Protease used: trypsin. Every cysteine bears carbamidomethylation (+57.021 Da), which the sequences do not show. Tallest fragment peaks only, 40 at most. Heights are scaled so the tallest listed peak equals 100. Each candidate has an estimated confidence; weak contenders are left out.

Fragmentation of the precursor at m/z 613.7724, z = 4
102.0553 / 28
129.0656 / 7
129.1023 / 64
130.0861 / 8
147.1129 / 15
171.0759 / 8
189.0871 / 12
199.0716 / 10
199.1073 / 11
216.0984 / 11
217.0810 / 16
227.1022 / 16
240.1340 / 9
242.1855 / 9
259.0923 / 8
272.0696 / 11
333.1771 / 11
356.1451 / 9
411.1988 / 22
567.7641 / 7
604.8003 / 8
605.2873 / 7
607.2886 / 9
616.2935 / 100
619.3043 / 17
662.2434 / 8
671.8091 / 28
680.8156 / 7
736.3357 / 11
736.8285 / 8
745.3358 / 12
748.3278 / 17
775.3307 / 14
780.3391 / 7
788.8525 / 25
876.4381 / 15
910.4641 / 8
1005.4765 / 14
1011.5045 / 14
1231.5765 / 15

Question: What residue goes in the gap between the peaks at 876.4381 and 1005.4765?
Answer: gap=129.0384; residue=glutamate (E); residue mass=129.0426

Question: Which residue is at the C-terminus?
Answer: K (lysine).

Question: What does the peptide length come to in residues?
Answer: It contains 21 residues.

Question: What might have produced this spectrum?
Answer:
1. LKECEDTSEEPEEKEGTQGEK [firm]

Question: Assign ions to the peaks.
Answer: y11^2 = 616.29, y1-H2O = 129.10, y12-H2O^2 = 671.81, imm(E) = 102.06, y14^2 = 788.85, y11^3 = 411.20, y6 = 619.30, internal-DT = 217.08, internal-EP = 227.10, y11 = 1231.58, y1 = 147.11, y8 = 876.44, b6 = 775.33, y9 = 1005.48, y13^2 = 745.34, internal-TS = 189.09, y13-H2O^2 = 736.34, y3 = 333.18, internal-EP-CO = 199.11, internal-DT-H2O = 199.07, internal-EEP = 356.15, b2 = 242.19, y11-H2O^2 = 607.29, y13-NH3^2 = 736.83, internal-EE = 259.09, internal-TS-H2O = 171.08, y1-NH3 = 130.09, y20^3 = 780.34, y10^2 = 567.76, y12^2 = 680.82

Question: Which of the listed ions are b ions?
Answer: b2 and b6.

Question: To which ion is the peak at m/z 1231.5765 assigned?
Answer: m/z 1231.5765, ion y11, the last 11 residues (PEEKEGTQGEK), charge 1+.

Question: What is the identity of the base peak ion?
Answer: At m/z 616.2935 the ion is y11^2, which denotes the last 11 residues (PEEKEGTQGEK), charge 2+.